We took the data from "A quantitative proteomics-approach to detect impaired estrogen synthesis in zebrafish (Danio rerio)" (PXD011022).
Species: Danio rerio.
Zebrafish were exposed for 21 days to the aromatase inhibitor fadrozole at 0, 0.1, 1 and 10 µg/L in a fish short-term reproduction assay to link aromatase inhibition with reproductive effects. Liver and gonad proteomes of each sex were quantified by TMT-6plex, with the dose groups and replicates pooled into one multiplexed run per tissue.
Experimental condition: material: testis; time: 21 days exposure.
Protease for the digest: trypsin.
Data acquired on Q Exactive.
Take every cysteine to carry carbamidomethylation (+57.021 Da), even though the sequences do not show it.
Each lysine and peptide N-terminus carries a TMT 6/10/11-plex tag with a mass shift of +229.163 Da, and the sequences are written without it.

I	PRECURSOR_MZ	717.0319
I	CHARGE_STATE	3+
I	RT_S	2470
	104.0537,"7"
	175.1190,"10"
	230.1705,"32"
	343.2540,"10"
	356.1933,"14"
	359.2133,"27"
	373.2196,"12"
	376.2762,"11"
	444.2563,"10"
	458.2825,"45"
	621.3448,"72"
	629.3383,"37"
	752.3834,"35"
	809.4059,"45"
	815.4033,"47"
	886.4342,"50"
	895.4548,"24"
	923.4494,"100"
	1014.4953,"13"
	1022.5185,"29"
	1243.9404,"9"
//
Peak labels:
175.1190,y1 +R
373.2196,y3 +PT
444.2563,y4 +A
629.3383,y6 +GQ
815.4033,y8 +GE
886.4342,y9 +A
1014.4953,y10 +Q
359.2133,b1 +E
458.2825,b2 +V
621.3448,b3 +Y
752.3834,b4 +M
809.4059,b5 +G
923.4494,b6 +N
1022.5185,b7 +V
356.1933,y3-NH3
895.4548,a6
104.0537,M immonium
230.1705,intact tag
Leading candidate: EVYMGNVLQAGEGQAPTR, 99%
Mods: only the fixed ones | Formula: C89[13C]4H150N25[15N]O30S | Calculated monoisotopic mass: 2148.0836 Da | Mass error: -4.5 ppm | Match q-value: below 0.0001 | Species: Danio rerio | Observed mass: 2148.074 Da